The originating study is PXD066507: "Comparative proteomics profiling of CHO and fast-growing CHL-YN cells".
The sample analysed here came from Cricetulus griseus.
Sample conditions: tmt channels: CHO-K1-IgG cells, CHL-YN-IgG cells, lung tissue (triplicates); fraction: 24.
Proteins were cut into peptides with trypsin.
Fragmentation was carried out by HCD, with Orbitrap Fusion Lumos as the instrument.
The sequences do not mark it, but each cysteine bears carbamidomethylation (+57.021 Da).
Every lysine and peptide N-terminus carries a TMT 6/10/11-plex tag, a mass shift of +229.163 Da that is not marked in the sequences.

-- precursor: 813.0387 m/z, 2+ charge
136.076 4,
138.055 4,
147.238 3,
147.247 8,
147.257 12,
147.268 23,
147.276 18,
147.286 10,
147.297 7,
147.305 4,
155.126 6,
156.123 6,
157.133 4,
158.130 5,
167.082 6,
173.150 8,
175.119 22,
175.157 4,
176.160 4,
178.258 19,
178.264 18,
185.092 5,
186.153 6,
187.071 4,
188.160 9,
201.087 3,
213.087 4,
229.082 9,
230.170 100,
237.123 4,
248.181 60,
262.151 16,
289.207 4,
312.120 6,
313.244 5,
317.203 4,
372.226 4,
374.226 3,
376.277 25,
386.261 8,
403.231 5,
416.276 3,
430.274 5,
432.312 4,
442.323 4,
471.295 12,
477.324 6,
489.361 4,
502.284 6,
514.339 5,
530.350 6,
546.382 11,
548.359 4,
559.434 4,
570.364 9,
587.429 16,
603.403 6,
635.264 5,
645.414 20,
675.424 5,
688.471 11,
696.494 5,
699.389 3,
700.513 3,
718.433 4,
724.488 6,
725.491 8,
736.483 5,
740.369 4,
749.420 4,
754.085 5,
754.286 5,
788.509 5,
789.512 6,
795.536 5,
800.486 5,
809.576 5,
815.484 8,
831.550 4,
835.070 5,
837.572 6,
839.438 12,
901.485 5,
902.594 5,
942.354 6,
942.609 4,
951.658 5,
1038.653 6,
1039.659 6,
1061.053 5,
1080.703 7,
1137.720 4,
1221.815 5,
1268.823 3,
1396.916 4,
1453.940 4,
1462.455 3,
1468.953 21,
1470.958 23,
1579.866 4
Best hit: KHIIEGLK, 90%
Elemental formula: C67[13C]12H136N15[15N]3O17
Calculated monoisotopic mass: 1624.0644 Da
Precursor mass error: -1.0 ppm
Backbone bonds with an ion: 7 of 7
Neutral mass: 1624.063 Da
Fragment matches: {"230.170": "tag ion", "376.277": "y1", "489.361": "y2", "546.382": "y3", "559.434": "a1", "587.429": "b1", "675.424": "y4", "696.494": "a2", "724.488": "b2", "788.509": "y5", "809.576": "a3", "837.572": "b3", "1038.653": "y7", "1039.659": "y7 iso1"}